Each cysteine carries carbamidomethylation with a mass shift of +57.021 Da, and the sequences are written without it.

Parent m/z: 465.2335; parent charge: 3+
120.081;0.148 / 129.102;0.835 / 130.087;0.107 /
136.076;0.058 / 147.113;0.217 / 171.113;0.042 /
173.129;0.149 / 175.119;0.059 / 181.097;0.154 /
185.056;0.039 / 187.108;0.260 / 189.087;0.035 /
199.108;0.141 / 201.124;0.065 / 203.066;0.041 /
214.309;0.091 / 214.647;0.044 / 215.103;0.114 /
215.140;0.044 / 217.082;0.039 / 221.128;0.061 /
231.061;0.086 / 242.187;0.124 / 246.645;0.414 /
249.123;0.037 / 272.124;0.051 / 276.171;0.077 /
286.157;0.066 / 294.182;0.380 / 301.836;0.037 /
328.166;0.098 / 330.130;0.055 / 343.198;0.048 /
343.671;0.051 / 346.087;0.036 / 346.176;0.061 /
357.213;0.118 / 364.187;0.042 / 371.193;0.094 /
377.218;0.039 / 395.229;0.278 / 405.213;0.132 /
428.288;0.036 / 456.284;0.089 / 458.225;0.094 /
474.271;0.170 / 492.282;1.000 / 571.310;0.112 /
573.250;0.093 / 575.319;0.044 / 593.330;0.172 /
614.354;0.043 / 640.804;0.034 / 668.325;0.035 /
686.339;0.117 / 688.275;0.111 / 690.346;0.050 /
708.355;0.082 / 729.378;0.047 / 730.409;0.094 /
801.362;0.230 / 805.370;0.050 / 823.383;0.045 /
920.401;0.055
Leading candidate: LKDVN(deam)DDTPTFK (prob. 0.99)
Modifications: deamidation on N5
Elemental formula: C61H96N14O23
Theoretical neutral mass: 1392.6773 Da
Error: +1.0 ppm
Cleavages seen: 11 of 11
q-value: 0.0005
Annotated peaks:
120.081;0.148 [imm F] / 129.102;0.835 [y1-H2O] / 130.087;0.107 [y1-NH3] /
136.076;0.058 [unassigned] / 147.113;0.217 [y1] / 171.113;0.042 [int TP-CO] /
173.129;0.149 [unassigned] / 175.119;0.059 [unassigned] / 181.097;0.154 [int TP-H2O] /
185.056;0.039 [unassigned] / 187.108;0.260 [int DV-CO] / 189.087;0.035 [int DT-CO] /
199.108;0.141 [int TP] / 201.124;0.065 [unassigned] / 203.066;0.041 [int N(deam)D-CO] /
214.309;0.091 [unassigned] / 214.647;0.044 [unassigned] / 215.103;0.114 [int DV] /
215.140;0.044 [unassigned] / 217.082;0.039 [int DT] / 221.128;0.061 [int TF-CO] /
231.061;0.086 [int N(deam)D] / 242.187;0.124 [b2] / 246.645;0.414 [y4++] /
249.123;0.037 [int TF] / 272.124;0.051 [unassigned] / 276.171;0.077 [y2-H2O] /
286.157;0.066 [b5++] / 294.182;0.380 [y2] / 301.836;0.037 [unassigned] /
328.166;0.098 [int PTF-H2O] / 330.130;0.055 [int DVN(deam)] / 343.198;0.048 [int KDV] /
343.671;0.051 [b6++] / 346.087;0.036 [int N(deam)DD] / 346.176;0.061 [int PTF] /
357.213;0.118 [b3] / 364.187;0.042 [unassigned] / 371.193;0.094 [unassigned] /
377.218;0.039 [y3-H2O] / 395.229;0.278 [y3] / 405.213;0.132 [unassigned] /
428.288;0.036 [a4] / 456.284;0.089 [b4] / 458.225;0.094 [int KDVN(deam)] /
474.271;0.170 [y4-H2O] / 492.282;1.000 [y4] / 571.310;0.112 [b5] /
573.250;0.093 [unassigned] / 575.319;0.044 [y5-H2O] / 593.330;0.172 [y5] /
614.354;0.043 [unassigned] / 640.804;0.034 [y11++] / 668.325;0.035 [b6-H2O] /
686.339;0.117 [b6] / 688.275;0.111 [unassigned] / 690.346;0.050 [y6-H2O] /
708.355;0.082 [y6] / 729.378;0.047 [unassigned] / 730.409;0.094 [unassigned] /
801.362;0.230 [b7] / 805.370;0.050 [y7-H2O] / 823.383;0.045 [y7] /
920.401;0.055 [y8-H2O]

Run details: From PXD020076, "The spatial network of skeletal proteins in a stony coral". Species of origin: Stylophora pistillata. The sample: material: skeleton (cleaned skeletal powder); treatment: BS3 cross-linking; extract: EDTA-soluble skeletal organic matrix. The proteins were cleaved with trypsin. The mass spectrometer used for acquisition was Q Exactive HF.